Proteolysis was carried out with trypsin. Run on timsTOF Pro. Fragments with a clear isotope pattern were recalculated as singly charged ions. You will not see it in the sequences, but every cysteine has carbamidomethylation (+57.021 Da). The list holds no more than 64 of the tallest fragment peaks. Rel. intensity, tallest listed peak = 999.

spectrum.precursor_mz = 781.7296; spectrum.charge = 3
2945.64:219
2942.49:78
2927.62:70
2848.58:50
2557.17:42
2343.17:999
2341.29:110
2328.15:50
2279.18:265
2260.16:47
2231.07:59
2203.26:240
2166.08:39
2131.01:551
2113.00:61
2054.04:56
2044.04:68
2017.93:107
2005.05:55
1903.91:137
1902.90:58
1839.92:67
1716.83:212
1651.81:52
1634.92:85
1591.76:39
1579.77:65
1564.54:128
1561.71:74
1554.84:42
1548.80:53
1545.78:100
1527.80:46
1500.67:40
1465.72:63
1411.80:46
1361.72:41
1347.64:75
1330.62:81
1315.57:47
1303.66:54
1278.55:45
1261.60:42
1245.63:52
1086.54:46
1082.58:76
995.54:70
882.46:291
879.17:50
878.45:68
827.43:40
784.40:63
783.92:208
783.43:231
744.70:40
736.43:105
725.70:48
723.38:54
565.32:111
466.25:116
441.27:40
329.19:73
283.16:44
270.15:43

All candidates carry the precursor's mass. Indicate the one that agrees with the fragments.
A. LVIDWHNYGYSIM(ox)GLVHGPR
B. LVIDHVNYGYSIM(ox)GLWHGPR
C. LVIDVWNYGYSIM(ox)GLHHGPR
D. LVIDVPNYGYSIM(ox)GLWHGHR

Best fit: A

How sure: confident
Identified fragments:
2343.17 → parent+
2131.01 → y18+
882.46 → y8+
1716.83 → y15+
466.25 → y4+
565.32 → y5+
2017.93 → y17+
1330.62 → b11-H2O+
1082.58 → y10+
329.19 → y3+
995.54 → y9+
878.45 → b7+
1579.77 → y14+
1465.72 → y13+
2113.00 → y18-H2O+
1902.90 → y16+
1245.63 → y11+
283.16 → y5++
1261.60 → b10+
441.27 → b4+
2166.08 → y19-CH4SO+